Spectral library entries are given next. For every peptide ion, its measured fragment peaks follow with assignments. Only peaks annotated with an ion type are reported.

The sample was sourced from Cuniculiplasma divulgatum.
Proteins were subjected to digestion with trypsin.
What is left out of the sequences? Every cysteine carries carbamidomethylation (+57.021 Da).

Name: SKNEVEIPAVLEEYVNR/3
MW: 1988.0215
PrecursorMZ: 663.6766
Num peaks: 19
289.16 2 y2
388.23 4 y3
449.24 2 b8++
461.73 4 y7++
484.75 4 b9++
551.29 11 y4
657.68 2 precursor-H2O+++
658.00 5 precursor-NH3+++
680.34 18 y5
687.33 6 b6
800.42 17 b7
809.38 29 y6
922.46 26 y7
968.51 13 b9
1021.53 6 y8
1067.57 16 b10
1180.65 6 b11
1189.63 17 y10
1989.03 100 precursor
Match confidence: 0.99